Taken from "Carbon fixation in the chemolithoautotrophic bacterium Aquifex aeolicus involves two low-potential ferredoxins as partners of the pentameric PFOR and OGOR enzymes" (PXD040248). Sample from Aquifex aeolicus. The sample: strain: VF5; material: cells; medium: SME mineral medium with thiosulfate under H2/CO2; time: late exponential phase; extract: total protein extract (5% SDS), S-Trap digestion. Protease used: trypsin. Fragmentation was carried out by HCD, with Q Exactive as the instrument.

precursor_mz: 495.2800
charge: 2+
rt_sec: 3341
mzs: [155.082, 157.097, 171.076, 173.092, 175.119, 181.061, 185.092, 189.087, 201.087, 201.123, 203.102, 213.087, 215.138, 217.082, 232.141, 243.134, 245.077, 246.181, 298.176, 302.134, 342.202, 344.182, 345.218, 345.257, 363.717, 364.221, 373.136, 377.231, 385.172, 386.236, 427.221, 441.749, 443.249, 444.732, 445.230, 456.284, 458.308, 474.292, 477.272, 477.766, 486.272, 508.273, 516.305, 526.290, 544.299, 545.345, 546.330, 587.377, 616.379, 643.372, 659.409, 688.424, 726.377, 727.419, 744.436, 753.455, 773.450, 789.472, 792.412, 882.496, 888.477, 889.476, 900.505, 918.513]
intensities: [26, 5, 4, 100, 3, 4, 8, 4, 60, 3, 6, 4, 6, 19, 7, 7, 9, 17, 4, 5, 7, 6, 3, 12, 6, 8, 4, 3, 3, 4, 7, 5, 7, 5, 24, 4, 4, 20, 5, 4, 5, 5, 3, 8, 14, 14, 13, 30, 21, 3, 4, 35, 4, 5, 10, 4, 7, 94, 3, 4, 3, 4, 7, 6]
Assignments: 173.092: a_2; 789.472: y_7; 201.087: b_2; 688.424: y_6; 587.377: y_5; 445.230: int(ETTL); 474.292: y_4; 246.181: y_2; 185.092: int(TT-H2O); 443.249: int(TLEV); 243.134: int(LE); 900.505: y_8-H2O; 342.202: int(LEV); 215.138: int(TL); 918.513: y_8; 203.102: int(TT); 344.182: int(TLE); 302.134: b_3; 486.272: p-H2O 2+; 456.284: y_4-H2O; 386.236: y_7-H2O 2+; 385.172: b_4-H2O
Candidate: AETTLEVVK (99%)
Mods: none
Theoretical neutral mass: 988.5441 Da
Precursor error: +1.4 ppm
Share of listed intensity explained: 61%
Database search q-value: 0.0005
Protein match: Chaperonin GroEL (groEL, O67943)
Organism: Aquifex aeolicus
Neutral mass: 988.545 Da
Termini: one end was not made by the enzyme
Residues the ladder does not order: E6-V7, V8-K9